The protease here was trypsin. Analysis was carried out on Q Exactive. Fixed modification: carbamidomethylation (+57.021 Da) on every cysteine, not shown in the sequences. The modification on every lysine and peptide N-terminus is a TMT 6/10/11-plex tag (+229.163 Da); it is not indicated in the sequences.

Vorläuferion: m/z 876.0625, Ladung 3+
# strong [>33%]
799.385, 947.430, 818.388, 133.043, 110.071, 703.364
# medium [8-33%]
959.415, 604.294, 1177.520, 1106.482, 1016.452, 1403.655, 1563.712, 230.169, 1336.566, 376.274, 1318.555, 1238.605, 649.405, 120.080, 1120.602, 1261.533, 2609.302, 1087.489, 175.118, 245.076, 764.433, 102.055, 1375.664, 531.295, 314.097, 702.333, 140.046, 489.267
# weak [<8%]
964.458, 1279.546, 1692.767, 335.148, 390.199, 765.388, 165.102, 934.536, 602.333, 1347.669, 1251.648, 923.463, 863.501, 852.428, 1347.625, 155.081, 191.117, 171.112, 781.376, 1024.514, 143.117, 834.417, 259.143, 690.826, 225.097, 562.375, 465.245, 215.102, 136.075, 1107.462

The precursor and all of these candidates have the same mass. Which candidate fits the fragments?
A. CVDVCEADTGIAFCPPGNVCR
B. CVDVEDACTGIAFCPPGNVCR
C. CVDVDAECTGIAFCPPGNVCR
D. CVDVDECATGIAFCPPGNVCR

Candidate D. The number of matched b and y ions is 15 for A, 15 for B, 15 for C and 17 for D.

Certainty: confident
Peak identities:
m/z 102.06: Imm-E
m/z 120.08: Imm-F
m/z 133.04: Imm-C(cam)
m/z 143.12: internal-GI-CO
m/z 155.08: internal-PG
m/z 171.11: internal-GI
m/z 175.12: y_1
m/z 215.10: internal-VD
m/z 230.17: tag ion
m/z 245.08: internal-DE
m/z 335.15: y_2
m/z 390.20: b_1
m/z 465.25: internal-PPGNV
m/z 489.27: b_2
m/z 604.29: b_3
m/z 702.33: y_6
m/z 703.36: b_4
m/z 799.39: y_7
m/z 818.39: b_5
m/z 947.43: b_6
m/z 959.42: y_8
m/z 1106.48: y_9
m/z 1107.46: b_7
m/z 1177.52: y_10
m/z 1261.53: b_9-H2O
m/z 1279.55: b_9
m/z 1318.56: b_10-H2O
m/z 1336.57: b_10
m/z 1347.63: y_12